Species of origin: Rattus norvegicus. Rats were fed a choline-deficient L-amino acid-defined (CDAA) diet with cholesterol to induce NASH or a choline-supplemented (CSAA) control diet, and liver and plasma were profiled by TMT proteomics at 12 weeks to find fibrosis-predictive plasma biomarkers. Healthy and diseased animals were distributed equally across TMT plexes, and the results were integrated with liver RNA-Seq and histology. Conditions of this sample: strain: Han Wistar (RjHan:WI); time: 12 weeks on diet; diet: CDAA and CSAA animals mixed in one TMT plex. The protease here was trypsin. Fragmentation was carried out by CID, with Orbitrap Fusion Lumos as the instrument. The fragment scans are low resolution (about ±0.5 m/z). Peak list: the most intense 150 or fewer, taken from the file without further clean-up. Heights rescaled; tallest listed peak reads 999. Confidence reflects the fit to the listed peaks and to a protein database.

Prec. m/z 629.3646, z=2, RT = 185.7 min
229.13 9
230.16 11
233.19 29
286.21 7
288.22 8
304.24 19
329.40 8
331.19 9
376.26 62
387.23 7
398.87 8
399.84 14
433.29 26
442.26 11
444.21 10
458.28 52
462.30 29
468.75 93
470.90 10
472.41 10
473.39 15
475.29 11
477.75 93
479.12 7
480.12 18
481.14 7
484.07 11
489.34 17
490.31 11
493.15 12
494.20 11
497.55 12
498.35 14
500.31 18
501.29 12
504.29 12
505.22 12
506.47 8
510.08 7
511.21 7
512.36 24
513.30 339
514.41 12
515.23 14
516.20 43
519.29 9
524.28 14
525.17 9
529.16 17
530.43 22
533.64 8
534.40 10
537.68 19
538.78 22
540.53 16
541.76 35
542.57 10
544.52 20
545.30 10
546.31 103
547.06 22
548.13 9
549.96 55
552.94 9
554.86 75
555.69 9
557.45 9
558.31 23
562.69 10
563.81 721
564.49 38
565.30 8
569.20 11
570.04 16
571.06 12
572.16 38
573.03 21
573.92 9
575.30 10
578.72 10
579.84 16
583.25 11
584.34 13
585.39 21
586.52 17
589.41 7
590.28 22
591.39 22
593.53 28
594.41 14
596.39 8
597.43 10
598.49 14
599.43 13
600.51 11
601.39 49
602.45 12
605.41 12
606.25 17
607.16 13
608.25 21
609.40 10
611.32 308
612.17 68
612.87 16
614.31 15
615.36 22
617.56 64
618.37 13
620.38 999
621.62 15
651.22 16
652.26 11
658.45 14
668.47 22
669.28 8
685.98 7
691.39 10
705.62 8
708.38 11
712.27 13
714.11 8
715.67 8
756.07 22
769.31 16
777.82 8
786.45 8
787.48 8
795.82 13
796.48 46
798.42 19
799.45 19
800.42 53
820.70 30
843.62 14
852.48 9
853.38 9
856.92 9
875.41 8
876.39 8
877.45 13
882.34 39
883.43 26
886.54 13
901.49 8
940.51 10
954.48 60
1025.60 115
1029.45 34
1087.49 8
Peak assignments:
233.19 → y2 +TL
462.30 → y5 +SAA
590.28 → y6 +Q
800.42 → y8 +PL
458.28 → b2 +[TMT6plex]-DI
668.47 → b4 +PL
796.48 → b5 +Q
954.48 → b7 +SA
1025.60 → b8 +A
620.38 → prec-H2O++
669.28 → b4 M+1
Candidate sequences:
#1 [TMT6plex]-DIPLQSAATL [0.99]
PTMs: a TMT 6/10/11-plex tag on the N-terminus | Chemical formula: C53[13C]4H97N12[15N]O18 | Theoretical neutral mass: 1256.7179 Da | Precursor mass error: -2.6 ppm | Matched intensity: 27% | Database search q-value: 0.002 | Organism: Rattus norvegicus | Measured neutral mass: 1256.715 Da | Cleavage: one end was not made by the enzyme